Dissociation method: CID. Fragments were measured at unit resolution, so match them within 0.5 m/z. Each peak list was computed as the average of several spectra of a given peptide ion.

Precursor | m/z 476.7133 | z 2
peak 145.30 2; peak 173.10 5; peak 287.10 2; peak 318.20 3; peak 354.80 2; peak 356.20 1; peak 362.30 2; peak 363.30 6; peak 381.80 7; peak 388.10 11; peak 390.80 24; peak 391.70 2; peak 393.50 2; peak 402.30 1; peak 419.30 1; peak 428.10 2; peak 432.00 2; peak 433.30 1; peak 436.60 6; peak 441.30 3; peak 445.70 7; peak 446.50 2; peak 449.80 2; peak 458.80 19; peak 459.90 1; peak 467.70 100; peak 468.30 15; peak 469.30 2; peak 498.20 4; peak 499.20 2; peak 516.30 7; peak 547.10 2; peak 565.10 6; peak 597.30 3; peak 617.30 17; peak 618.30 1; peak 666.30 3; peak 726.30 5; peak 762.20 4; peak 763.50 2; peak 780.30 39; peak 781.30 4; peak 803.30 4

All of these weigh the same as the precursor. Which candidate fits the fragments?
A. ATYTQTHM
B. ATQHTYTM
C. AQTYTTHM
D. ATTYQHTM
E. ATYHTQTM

The answer is A.

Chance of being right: 0.99
Annotation:
467.70,prec-H2O++
780.30,y6
390.80,y6++
617.30,y5
388.10,y3
516.30,y4
565.10,b5
173.10,b2
781.30,y6 13C
498.20,y4-H2O
803.30,b7
318.20,b3-H2O
666.30,b6
441.30,y7++
287.10,y2
618.30,y5 13C